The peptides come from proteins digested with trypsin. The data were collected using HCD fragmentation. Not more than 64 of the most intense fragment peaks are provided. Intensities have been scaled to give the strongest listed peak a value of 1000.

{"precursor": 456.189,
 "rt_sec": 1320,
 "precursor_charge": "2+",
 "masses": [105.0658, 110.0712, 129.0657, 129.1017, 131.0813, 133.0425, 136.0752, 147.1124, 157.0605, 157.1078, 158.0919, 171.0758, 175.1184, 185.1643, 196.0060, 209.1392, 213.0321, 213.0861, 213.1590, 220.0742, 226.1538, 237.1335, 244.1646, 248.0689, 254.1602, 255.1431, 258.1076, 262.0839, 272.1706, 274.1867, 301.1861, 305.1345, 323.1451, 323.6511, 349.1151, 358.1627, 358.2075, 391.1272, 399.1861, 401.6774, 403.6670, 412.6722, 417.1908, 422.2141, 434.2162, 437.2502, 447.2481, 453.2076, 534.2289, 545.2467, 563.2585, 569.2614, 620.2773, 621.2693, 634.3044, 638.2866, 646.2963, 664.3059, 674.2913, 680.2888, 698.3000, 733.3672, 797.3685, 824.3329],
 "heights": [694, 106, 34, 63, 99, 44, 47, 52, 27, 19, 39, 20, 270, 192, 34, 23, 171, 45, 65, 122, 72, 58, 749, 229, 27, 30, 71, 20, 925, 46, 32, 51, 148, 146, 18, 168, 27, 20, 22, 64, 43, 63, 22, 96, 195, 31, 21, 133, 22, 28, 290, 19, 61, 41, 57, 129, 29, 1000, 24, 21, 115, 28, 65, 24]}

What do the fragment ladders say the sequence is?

The precursor at m/z 456.189, charge 2+, has a neutral mass of 910.363 Da.

y ions: C-terminus first, starting mass water plus a proton (19.018):
y1 175.1184: +156.1006 = R
y2 274.1867: +99.0683 = V
y3 434.2162: +160.0295 = C(+57.02)
y4 563.2585: +129.0423 = E
y5 664.3059: +101.0474 = T
y6 824.3329: +160.0270 = C(+57.02)
Last y ion to whole peptide (MH+): 87.04 = S

b fragments, read from the N-terminus, starting with one proton (1.007):
b2 248.0689: +247.0616 = tentatively C(+57.02) + S, order unknown
b3 349.1151: +101.0462 = T

The peptide that matches is SC[Carbamidomethyl]TEC[Carbamidomethyl]VR, with a calculated mass of 910.364 Da.

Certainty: 0.99
Identified fragments: 175.1184 y1 | 274.1867 y2 | 434.2162 y3 | 563.2585 y4 | 664.3059 y5 | 824.3329 y6 | 412.6722 y6^2+ | 248.0689 b2 | 349.1151 b3 | 157.1078 y1-18 | 158.0919 y1-17 | 417.1908 y3-17 | 545.2467 y4-18 | 646.2963 y5-18 | 323.6511 y5-18^2+ | 403.6670 y6-18^2+ | 220.0742 a2 | 391.1272 internal C[Carbamidomethyl]TE | 133.0425 immonium C(cam)